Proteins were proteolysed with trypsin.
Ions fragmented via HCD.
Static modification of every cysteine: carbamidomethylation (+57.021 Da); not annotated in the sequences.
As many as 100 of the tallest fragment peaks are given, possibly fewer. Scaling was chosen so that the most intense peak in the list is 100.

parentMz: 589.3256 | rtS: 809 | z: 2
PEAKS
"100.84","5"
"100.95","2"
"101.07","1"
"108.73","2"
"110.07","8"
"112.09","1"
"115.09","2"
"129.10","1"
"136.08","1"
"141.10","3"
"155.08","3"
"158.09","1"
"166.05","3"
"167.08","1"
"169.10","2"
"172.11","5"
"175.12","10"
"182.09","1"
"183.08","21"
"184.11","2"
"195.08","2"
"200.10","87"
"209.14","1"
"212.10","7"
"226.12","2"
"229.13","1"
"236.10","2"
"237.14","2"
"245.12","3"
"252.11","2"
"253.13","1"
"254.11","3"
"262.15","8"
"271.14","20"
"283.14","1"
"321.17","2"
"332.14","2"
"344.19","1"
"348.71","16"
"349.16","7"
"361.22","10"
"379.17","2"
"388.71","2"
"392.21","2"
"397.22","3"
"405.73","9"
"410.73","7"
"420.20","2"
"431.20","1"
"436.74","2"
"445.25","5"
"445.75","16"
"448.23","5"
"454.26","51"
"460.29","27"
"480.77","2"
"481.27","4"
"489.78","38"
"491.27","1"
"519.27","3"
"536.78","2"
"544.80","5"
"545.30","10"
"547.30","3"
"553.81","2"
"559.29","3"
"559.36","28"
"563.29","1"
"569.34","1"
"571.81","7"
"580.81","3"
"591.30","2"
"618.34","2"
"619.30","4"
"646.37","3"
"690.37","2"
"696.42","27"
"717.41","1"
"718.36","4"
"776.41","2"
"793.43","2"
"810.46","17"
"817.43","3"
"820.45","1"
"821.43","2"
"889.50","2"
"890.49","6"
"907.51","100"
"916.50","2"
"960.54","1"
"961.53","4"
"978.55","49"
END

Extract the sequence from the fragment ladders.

Precursor at m/z 589.3256 and 2+, hence neutral mass 1176.637 Da.

Stepping through the y ions from the C-terminus, beginning from water plus a proton (19.018):
y1 175.12: +156.10 = R
y2 262.15: +87.03 = S
y3 361.22: +99.07 = V
y4 460.29: +99.07 = V
y5 559.36: +99.07 = V
y6 696.42: +137.06 = H
y7 810.46: +114.04 = N
y8 907.51: +97.05 = P
y9 978.55: +71.04 = A
From the end of the y ladder to the whole peptide (MH+): 199.09 = a gap that could be A + Q

From a start of one proton (1.007), the b ions read from the N-terminal end:
b2 200.10: +199.09 = a gap that could be A + Q
b3 271.14: +71.04 = A
b 619.30: +348.16 = a gap (residues unknown)
b 718.36: +99.06 = V
b 817.43: +99.07 = V
b 916.50: +99.07 = V
Delta (MH+ - H2O - last b): 243.13 = a gap that could be D + K, or R + S

Partial sequence: <gap 199.09>APNHVVVSR.

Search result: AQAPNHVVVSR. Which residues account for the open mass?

199.09 Da is AQ, whose residues add up to 199.096.
Whole peptide: calculated 1176.636 Da, measured 1176.637.

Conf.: firm, 99%
Peak identities:
- y1, 175.12
- y2, 262.15
- y3, 361.22
- y4, 460.29
- y5, 559.36
- y6, 696.42
- y6 2+, 348.71
- y7, 810.46
- y7 2+, 405.73
- y8, 907.51
- y8 2+, 454.26
- y9, 978.55
- y9 2+, 489.78
- y10 2+, 553.81
- b2, 200.10
- b3, 271.14
- b6, 619.30
- b7, 718.36
- b8, 817.43
- b9, 916.50
- y1-NH3, 158.09
- y2-NH3, 245.12
- y3-NH3, 344.19
- y7-NH3, 793.43
- y7-NH3 2+, 397.22
- y8-H2O, 889.50
- y8-NH3, 890.49
- y8-H2O 2+, 445.25
- y8-NH3 2+, 445.75
- y9-H2O, 960.54
- y9-NH3, 961.53
- y9-H2O 2+, 480.77
- y9-NH3 2+, 481.27
- y10-H2O 2+, 544.80
- y10-NH3 2+, 545.30
- b2-H2O, 182.09
- b2-NH3, 183.08
- b3-H2O, 253.13
- b3-NH3, 254.11
- a2, 172.11
- a6, 591.30
- a7, 690.37
- p-NH3 2+, 580.81
- internal AP-CO, 141.10
- internal AP, 169.10
- internal PN-CO, 184.11
- internal HV-CO, 209.14
- internal PN, 212.10
- internal HV, 237.14
- internal NH, 252.11
- internal APN, 283.14
- internal PNH, 349.16
- internal APNH, 420.20
- internal PNHV, 448.23
- internal PNHVV, 547.30
- internal PNHVVV, 646.37
- imm. Q, 101.07
- imm. H, 110.07
- imm. R-NH3, 112.09